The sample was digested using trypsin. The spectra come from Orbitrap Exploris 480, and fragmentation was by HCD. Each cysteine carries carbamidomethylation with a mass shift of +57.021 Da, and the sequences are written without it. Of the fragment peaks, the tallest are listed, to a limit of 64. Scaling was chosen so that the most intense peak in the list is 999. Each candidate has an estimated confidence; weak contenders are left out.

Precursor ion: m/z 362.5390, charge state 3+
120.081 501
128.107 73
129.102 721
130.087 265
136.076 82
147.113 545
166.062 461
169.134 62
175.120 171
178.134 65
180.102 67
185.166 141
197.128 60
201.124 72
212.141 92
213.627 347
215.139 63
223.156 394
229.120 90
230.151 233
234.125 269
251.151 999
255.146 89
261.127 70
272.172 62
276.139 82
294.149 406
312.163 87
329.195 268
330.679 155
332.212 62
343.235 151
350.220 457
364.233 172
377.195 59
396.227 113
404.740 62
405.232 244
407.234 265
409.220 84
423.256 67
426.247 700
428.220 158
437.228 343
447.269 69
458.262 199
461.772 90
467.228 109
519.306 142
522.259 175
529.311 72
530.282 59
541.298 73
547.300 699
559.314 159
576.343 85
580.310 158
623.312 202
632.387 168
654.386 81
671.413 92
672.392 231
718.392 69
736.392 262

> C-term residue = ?
K = lysine.

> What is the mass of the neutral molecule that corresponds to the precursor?
1084.595 Da, i.e. (m/z − 1.00728) × 3.

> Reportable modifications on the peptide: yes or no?
Yes, it bears deamidation on N6 and oxidation on M8.

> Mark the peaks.
147.113 is y1+ | 294.149 is y2+ | 407.234 is y3+ | 522.259 is y4+ | 623.312 is y5+ | 312.163 is y5++ | 736.392 is y6+ | 437.228 is y7++ | 350.220 is b3+ | 129.102 is y1-H2O+ | 130.087 is y1-NH3+ | 230.151 is y2-CH4SO+ | 276.139 is y2-H2O+ | 343.235 is y3-CH4SO+ | 458.262 is y4-CH4SO+ | 559.314 is y5-CH4SO+ | 672.392 is y6-CH4SO+ | 718.392 is y6-H2O+ | 405.232 is y7-CH4SO++ | 428.220 is y7-H2O++ | 332.212 is b3-H2O+ | 185.166 is a2+ | 364.233 is int. IHL | 467.228 is int. HLTN[+0.9840]

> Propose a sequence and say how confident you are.
VIHLTN[+0.9840]LM[+15.9949]K - 99%

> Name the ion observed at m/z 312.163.
Peak at m/z 312.163, assigned y5++: the last 5 residues (TNLMK), charge 2+.